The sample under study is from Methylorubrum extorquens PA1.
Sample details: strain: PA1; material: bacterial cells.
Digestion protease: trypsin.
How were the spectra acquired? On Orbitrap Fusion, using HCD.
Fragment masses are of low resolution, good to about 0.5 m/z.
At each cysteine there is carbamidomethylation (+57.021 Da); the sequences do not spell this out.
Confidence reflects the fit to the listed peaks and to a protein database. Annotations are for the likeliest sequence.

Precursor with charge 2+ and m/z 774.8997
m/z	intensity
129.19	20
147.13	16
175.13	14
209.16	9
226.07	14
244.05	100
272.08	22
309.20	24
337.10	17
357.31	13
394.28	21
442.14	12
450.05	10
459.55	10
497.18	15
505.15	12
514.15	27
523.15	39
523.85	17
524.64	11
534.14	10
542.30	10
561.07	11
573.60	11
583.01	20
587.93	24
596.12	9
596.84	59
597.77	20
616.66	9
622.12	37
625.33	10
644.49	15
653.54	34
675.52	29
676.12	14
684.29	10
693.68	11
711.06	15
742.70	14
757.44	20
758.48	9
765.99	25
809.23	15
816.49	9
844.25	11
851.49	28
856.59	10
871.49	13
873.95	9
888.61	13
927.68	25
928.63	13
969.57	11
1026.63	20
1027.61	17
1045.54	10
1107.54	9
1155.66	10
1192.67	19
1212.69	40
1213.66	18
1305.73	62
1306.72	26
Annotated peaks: 147.13 -> y(1) +K | 244.05 -> y(2) +P | 357.31 -> y(3) +L | 927.68 -> y(8) | 1026.63 -> y(9) +V | 1155.66 -> y(10) +E | 1212.69 -> y(11) +G | 675.52 -> y(12)++ +H | 711.06 -> y(13)++ +A | 337.10 -> b(4) | 394.28 -> b(5) +G | 523.15 -> b(6) +E | 622.12 -> b(7) +V | 816.49 -> b(9) +GH | 1045.54 -> b(11) +TQ | 1192.67 -> b(12) +F | 596.84 -> b(12)++ | 1305.73 -> b(13) +L | 653.54 -> b(13)++ | 309.20 -> a(4) | 129.19 -> b(2) or y(1)-H2O | 505.15 -> b(6)-H2O or y(9)-H2O++ | 765.99 -> p-H2O++ | 928.63 -> y(8) isotope | 1213.66 -> y(11) isotope | 1306.72 -> b(13) isotope
Sequence: GAAHGEVGHTQFLPK
Assignment confidence: high
Next best: none
PTMs: none
Mass error: +0.2 ppm
Intensity explained: 58%
Observed mass: 1547.785 Da
Order not fixed by the main ion series: G1-A2, G8-H9, T10-Q11